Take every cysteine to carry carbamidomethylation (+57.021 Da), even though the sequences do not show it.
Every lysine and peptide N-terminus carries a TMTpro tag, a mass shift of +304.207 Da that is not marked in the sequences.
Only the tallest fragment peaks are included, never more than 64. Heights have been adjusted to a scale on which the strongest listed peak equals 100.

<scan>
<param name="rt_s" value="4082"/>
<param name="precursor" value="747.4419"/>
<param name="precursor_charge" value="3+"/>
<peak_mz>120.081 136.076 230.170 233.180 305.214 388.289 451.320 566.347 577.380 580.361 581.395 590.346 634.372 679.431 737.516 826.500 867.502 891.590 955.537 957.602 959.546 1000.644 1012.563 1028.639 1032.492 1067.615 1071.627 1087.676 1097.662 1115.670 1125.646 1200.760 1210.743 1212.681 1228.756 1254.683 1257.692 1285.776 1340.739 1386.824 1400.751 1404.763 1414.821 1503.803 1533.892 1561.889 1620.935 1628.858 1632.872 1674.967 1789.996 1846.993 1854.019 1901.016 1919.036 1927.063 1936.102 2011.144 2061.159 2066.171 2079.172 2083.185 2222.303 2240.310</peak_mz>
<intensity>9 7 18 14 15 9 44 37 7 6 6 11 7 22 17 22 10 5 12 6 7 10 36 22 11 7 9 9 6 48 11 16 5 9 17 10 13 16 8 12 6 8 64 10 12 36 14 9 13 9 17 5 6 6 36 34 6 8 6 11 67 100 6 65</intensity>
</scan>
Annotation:
2240.310 precursor
1414.821 b8
1115.670 b5
451.320 y1
566.347 y2
1012.563 y6
1561.889 b9
679.431 y3
826.500 y4
1028.639 b4
737.516 b1
1228.756 b6
1789.996 b11
1200.760 a6
1285.776 b7
305.214 tag ion
1386.824 a8
1533.892 a9
955.537 y5
1125.646 y7
1000.644 a4
1503.803 y11
1212.681 y8
1674.967 b10
1087.676 a5
120.081 imm. F
1340.739 y10
136.076 imm. Y
957.602 b3
1097.662 b5-H2O
1210.743 b6-H2O
Sequence: KYGASIGEFIDK - 0.99
Modified residues: only the fixed ones; Chemical formula: C85[13C]21H169N17[15N]6O28; Calculated mass: 2239.3034 Da; Error: +0.2 ppm; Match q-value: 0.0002; Neutral mass: 2239.304 Da; Residues the ladder does not order: none

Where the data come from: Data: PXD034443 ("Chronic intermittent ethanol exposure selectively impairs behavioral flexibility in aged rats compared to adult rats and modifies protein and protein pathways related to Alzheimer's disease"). organism=Rattus norvegicus. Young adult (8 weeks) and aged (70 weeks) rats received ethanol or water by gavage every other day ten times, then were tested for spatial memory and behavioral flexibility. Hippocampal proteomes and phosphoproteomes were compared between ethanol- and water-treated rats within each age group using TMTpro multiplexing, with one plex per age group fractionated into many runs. The sample: material: hippocampus; time: aged (70 weeks old at start); tmt mix: ethanol gavage and water gavage rats; fraction: 12. Proteins were subjected to digestion with trypsin. Instrument used: Q Exactive HF.